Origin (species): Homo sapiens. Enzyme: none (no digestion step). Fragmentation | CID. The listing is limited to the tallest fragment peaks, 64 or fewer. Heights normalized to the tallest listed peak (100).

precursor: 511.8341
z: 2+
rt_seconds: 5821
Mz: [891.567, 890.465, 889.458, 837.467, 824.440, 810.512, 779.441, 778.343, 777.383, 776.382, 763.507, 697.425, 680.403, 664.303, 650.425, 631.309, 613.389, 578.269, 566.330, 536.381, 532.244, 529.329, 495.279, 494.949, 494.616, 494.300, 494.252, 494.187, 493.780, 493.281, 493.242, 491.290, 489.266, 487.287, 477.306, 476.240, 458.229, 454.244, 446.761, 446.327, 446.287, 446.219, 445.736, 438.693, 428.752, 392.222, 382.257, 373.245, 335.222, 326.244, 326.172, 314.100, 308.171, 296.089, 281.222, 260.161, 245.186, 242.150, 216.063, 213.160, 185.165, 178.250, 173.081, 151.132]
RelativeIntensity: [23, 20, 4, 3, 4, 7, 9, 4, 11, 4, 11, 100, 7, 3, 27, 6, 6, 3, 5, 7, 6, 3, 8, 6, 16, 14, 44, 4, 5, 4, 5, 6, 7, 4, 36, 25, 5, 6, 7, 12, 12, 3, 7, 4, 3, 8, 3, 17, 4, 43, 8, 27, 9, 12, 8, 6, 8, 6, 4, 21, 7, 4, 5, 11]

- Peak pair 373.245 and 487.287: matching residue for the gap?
  Gap of 114.042 observed, consistent with residue mass 114.043 for asparagine (N).

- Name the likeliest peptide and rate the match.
    VLLPLNLQL (confidence 99%)

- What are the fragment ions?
  697.425	y6
326.244	b3
650.425	b6
891.567	b8
213.160	b2
373.245	y3
763.507	b7
680.403	y6-NH3
536.381	b5
185.165	a2
810.512	y7
242.150	y2-H2O
260.161	y2
566.330	PLNLQ internal
487.287	y4

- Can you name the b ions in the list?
  b2, b3, b5, b6, b7 and b8.